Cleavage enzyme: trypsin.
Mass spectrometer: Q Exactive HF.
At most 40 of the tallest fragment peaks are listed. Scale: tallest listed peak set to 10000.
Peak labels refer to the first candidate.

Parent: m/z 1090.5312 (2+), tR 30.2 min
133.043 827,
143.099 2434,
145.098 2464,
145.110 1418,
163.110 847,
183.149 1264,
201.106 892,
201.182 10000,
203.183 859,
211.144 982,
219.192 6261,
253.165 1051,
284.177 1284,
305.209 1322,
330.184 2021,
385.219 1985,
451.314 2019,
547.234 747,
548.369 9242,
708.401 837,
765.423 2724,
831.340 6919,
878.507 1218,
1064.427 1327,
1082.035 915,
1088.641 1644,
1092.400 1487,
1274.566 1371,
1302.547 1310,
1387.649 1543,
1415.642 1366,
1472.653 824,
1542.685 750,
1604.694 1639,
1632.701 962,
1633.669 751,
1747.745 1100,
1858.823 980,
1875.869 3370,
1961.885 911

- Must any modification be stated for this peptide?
  Yes. To report: carbamidomethylation on C6, carbamidomethylation on C8, carbamidomethylation on C14 and an iTRAQ 8-plex tag on K16.

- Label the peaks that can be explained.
  451.314 y1+ | 548.369 y2+ | 708.401 y3+ | 765.423 y4+ | 878.507 y5+ | 1088.641 y7+ | 385.219 b3+ | 831.340 b7+ | 1302.547 b11+ | 1415.642 b12+ | 1472.653 b13+ | 1632.701 b14+ | 253.165 b2-NH3+ | 1274.566 a11+ | 1387.649 a12+ | 1604.694 a14+ | 183.149 int PL-CO | 211.144 int PL | 133.043 C(cam) immonium | 305.209 intact tag

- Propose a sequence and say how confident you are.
  IRDGNC[+57.0215]DC[+57.0215]TPLLGC[+57.0215]PK[+304.2054]
P(correct): 0.99

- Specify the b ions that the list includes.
  b3, b7, b11, b12, b13 and b14.